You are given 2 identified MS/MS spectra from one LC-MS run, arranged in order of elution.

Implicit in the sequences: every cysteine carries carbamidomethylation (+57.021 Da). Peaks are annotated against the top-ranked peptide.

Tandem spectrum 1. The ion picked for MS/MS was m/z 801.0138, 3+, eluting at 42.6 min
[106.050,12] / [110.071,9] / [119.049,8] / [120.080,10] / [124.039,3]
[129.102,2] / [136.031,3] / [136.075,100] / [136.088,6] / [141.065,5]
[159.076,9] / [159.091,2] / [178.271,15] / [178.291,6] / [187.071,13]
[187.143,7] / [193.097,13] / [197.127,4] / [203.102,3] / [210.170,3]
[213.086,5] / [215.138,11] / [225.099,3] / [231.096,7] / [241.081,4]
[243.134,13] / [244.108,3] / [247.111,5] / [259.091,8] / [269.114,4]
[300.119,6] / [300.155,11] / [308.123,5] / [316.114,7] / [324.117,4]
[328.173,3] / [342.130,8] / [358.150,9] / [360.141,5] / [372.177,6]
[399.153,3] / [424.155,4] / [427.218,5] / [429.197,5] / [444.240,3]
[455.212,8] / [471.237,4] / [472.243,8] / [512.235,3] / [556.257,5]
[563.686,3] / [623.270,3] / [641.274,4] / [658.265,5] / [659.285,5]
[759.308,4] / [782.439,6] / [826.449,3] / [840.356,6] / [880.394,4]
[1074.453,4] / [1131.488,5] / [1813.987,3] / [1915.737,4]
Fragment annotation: [(106.050, "y1"), (110.071, "imm H"), (120.080, "imm F"), (136.075, "imm Y"), (159.076, "a2"), (187.071, "b2"), (269.114, "y2"), (300.155, "b3"), (308.123, "y3-H2O"), (342.130, "int. EET-H2O"), (360.141, "int. EET"), (372.177, "int. EIE"), (424.155, "int. GNDH"), (429.197, "b4"), (641.274, "b6-H2O"), (659.285, "b6")]
Candidate sequences: {"GEIEETITESFGNDHSTLDGYS": 0.90}
Molecular formula: C101H149N25O43; Precursor error: -1.9 ppm; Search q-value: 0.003; Neutral mass: 2400.020 Da

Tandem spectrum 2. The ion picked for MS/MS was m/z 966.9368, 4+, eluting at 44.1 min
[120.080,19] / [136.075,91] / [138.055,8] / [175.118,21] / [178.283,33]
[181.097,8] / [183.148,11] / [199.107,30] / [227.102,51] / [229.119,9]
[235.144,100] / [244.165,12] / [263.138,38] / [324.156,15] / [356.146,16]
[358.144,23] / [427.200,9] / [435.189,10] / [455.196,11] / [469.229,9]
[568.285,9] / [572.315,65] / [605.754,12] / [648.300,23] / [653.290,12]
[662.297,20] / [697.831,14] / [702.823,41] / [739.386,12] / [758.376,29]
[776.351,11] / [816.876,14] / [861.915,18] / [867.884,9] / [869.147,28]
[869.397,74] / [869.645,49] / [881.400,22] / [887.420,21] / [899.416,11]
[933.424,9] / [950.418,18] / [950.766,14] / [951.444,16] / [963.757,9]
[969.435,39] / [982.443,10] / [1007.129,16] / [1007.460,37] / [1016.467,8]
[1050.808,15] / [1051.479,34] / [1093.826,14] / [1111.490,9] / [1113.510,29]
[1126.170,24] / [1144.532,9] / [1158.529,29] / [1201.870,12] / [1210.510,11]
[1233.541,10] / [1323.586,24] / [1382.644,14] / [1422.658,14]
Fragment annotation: [(120.080, "imm F"), (136.075, "imm Y"), (175.118, "y1"), (181.097, "int. TP-H2O"), (199.107, "int. TP"), (227.102, "int. EP"), (229.119, "int. VE"), (235.144, "a2"), (263.138, "b2"), (324.156, "int. EPP"), (356.146, "int. PEE"), (358.144, "int. PEM"), (455.196, "int. PPEM"), (568.285, "b5-H2O"), (572.315, "y5"), (758.376, "y7"), (816.876, "y15(2+)"), (869.147, "y31(4+)"), (869.397, "y8-H2O"), (881.400, "y16(2+)"), (887.420, "y8"), (950.418, "y25(3+)"), (951.444, "b16(2+)"), (969.435, "y26(3+)"), (982.443, "y18(2+)"), (1007.129, "y27(3+)"), (1007.460, "y27(3+) 13C"), (1016.467, "b9"), (1050.808, "y28(3+)"), (1093.826, "y29(3+)"), (1111.490, "y20-NH3(2+)"), (1113.510, "b10"), (1126.170, "y30(3+)"), (1158.529, "y31(3+)"), (1233.541, "b21-NH3(2+)"), (1382.644, "y13")]
Candidate sequences: {"YVEPPEMIGPMRPEQFSDEVEPATPEEGEPATQR + a sodium ion in place of a proton (+21.982 Da) (site open)": 0.90}
Neutral mass: 3863.718 Da

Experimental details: Biological source: Homo sapiens. The study asks how leader and follower cell subpopulations, isolated from a collectively invading cancer cell population by image-guided selection (SaGA), communicate during cooperative invasion. Conditioned media from the two subpopulations were compared by label-free proteomics to define differences in their secreted proteins. Conditioned media from leader and follower cultures; label-free LC-MS/MS proteomics on Orbitrap Fusion Lumos, searched against human UniProtKB/Swiss-Prot. Experimental condition: material: conditioned medium; strain: leader subpopulation. Enzymatic digestion was performed using trypsin. Setup: Thermo Orbitrap Fusion Lumos Tribrid, HCD.